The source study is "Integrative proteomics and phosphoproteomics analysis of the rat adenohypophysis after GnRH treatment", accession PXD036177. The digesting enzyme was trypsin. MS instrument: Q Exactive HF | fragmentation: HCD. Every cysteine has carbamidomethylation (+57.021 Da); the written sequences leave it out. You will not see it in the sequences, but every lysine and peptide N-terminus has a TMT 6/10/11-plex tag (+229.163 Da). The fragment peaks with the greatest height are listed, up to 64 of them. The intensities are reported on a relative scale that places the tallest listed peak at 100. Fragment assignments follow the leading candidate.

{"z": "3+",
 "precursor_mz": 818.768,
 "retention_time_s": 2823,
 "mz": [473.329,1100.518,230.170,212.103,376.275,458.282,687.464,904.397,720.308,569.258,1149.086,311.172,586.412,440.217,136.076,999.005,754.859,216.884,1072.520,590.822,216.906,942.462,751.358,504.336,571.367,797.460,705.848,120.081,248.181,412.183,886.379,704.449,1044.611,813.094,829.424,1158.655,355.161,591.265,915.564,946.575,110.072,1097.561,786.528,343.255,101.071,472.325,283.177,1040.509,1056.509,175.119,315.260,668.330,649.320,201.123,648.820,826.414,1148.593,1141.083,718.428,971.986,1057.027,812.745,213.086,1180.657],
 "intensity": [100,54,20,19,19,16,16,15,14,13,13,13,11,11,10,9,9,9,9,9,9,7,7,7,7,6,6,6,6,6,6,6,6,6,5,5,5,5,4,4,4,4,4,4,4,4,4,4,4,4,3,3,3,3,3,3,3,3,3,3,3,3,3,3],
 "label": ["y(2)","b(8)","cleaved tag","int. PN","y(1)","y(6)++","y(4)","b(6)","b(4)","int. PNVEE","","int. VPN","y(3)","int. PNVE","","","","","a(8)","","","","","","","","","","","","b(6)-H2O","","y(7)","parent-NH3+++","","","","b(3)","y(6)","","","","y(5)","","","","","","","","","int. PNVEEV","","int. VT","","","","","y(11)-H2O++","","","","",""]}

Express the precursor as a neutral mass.
Take the m/z, subtract 1.00728, multiply what remains by 3, and you get 2453.282 Da.

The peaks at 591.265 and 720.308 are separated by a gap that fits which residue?
That is a gap of 129.043, so it matches glutamate (E) (residue mass 129.043).

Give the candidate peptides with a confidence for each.
DMDEPSPVPNVEEVTLPK, very high

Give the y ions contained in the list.
y1, y2, y3, y4, y5, y6 and y7.

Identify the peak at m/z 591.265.
Ion: b(3). m/z: 591.265. Corresponds to the first 3 residues (DMD), charge 1+.

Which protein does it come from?
SWI/SNF related, matrix associated, actin dependent regulator of chromatin, subfamily c, member 2 (Smarcc2, D4A510), residues 342 to 359; number of other genes with the same peptide: 1.

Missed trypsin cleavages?
None present.